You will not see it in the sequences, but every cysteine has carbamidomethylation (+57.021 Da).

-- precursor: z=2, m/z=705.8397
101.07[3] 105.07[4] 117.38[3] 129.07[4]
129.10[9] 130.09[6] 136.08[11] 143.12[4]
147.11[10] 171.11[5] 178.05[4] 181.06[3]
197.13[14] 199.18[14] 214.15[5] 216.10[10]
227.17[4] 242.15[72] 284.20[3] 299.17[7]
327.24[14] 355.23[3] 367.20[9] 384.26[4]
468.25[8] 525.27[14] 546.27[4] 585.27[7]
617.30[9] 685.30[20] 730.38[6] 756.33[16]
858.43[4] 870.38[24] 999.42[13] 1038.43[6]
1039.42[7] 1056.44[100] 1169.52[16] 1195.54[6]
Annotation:
a2 101.07
b2 129.07
y1-H2O 129.10
y1-NH3 130.09
immonium Y 136.08
int. GL-CO 143.12
y1 147.11
int. GL 171.11
int. LI-CO 199.18
a3 214.15
int. GTG 216.10
int. LI 227.17
b3 242.15
int. GLI 284.20
a4 327.24
b4 355.23
y3 367.20
y4 468.25
y5 525.27
y11^2+ 585.27
y6 685.30
y7 756.33
y8 870.38
y9 999.42
y10-H2O 1038.43
y10-NH3 1039.42
y10 1056.44
y11 1169.52
Best candidate: AGLIGENACGTGYK (99%)
Calculated monoisotopic mass: 1409.6609 Da
Intensity explained: 86%
Bonds covered: 11 of 13
Protein match: NADH dehydrogenase [ubiquinone] flavoprotein 1, mitochondrial (ndufv1, Q54I90)
Measured neutral mass: 1409.665 Da

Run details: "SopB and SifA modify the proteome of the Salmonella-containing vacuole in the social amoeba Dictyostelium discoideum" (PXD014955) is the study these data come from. The study covers Dictyostelium discoideum and Salmonella enterica subsp. enterica serovar Typhimurium str. 14028S. Recorded for this sample: fraction: gel slice 6. The sample was digested using trypsin. Fragmentation by HCD; spectra measured on Q Exactive.